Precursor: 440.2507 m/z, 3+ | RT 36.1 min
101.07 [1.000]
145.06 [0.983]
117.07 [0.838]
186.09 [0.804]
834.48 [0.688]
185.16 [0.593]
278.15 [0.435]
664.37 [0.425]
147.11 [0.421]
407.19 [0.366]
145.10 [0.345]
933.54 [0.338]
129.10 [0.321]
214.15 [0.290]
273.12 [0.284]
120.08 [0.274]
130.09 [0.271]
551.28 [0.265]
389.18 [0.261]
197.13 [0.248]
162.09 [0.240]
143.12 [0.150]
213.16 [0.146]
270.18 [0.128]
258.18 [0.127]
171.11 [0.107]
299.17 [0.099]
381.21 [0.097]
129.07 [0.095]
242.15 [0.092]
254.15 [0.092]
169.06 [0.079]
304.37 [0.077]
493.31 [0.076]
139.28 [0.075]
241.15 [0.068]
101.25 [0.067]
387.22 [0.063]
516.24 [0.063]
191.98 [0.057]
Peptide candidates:
  SGQIVGILKEM[Oxidation]K	99%
Modifications: oxidation on M11
Monoisotopic mass: 1317.7326 Da
Share of listed intensity explained: 47%
Bond coverage: 6 of 11
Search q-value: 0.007
Protein match: Uncharacterized protein (PCOR1329_LOCUS59557, A0ABN9VR52)
Location: 205-216
Precursor neutral mass: 1317.730 Da
Residues whose order the peaks leave open: S1-G2, V5-I7, K9-M11
Ion assignments:
147.11 → y1
551.28 → y4
664.37 → y5
933.54 → y8
145.06 → b2
273.12 → b3
129.10 → y1-H2O
130.09 → y1-NH3
117.07 → a2
270.18 → internal IVG
299.17 → internal GQI
101.07 → immonium Q

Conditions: Organism of origin: Prorocentrum donghaiense. Sample conditions: material: cells (field phytoplankton); setting: coastal sea, dinoflagellate bloom area; extract: tryptic peptides, high-pH reversed-phase fraction. Enzymatic digestion was performed using trypsin. The instrument was Q Exactive HF, and the fragmentation method was HCD.